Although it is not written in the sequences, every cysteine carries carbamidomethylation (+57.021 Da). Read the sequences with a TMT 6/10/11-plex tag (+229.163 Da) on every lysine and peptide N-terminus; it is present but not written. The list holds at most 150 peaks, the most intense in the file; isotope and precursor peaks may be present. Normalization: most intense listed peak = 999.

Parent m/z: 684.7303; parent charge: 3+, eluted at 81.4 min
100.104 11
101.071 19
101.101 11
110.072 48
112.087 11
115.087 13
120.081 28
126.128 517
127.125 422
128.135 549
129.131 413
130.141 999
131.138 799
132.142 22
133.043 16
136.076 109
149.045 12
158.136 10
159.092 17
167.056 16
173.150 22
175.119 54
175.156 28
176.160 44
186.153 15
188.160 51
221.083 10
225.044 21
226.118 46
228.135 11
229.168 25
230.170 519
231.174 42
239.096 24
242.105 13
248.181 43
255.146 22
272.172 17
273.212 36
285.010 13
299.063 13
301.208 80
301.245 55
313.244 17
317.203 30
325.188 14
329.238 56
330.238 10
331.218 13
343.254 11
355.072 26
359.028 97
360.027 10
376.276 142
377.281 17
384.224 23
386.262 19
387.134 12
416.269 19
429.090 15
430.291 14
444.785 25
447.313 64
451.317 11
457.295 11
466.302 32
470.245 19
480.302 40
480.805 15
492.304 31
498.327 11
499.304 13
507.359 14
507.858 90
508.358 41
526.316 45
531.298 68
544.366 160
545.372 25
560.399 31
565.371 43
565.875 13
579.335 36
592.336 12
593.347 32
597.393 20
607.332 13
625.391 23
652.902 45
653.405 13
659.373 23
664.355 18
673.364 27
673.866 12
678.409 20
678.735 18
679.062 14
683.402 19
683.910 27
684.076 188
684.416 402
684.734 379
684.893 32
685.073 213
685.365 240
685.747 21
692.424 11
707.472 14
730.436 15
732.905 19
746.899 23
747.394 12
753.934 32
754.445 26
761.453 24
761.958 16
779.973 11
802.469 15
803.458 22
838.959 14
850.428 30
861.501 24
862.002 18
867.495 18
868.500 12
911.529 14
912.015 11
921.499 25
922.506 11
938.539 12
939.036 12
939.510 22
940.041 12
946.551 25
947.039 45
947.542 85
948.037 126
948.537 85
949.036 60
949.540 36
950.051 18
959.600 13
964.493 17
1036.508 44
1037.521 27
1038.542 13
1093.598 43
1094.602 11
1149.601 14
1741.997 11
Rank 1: SVDKAPECFLAK
Posterior probability: 99%
Other possibilities: n/a
Modifications: only the fixed ones; Chemical formula: C84[13C]12H157N18[15N]3O25S; Monoisotopic mass: 2051.1694 Da; Error: -0.2 ppm; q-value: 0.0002; Neutral mass: 2051.169 Da; Order not fixed by the main ion series: P6-E7
Assignments:
120.081	Imm-F
126.128	tag reporter
127.125	tag reporter
128.135	tag reporter
129.131	tag reporter
130.141	tag reporter
131.138	tag reporter
132.142	tag reporter isotope
133.043	Imm-C(cam)
230.170	cleaved tag
231.174	cleaved tag isotope
317.203	b1
376.276	y1
377.281	y1 isotope
416.269	b2
430.291	y2-NH3
444.785	b4++
447.313	y2
480.302	b5++
480.805	b5++ isotope
531.298	b3
560.399	y3
593.347	b7++
664.355	b8-H2O++
673.364	b8++
673.866	b8++ isotope
679.062	p-NH3+++
684.734	p+++
685.073	p+++ isotope
707.472	y4
746.899	b9++
747.394	b9++ isotope
761.453	y9++
761.958	y9++ isotope
838.959	b11++
867.495	y5
868.500	y5 isotope
959.600	b5
1093.598	y7
1094.602	y7 isotope
Probably mixed in: VYSLNDDLKPAK/3 at m/z 684.08, with b2 492.304, y3 544.366, b3 579.335, b4 692.424, b8 1149.601

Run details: Organism(s): Canis lupus familiaris. Experimental condition: material: blood plasma. For digestion, trypsin was used. The mass spectrometer was Q Exactive Plus.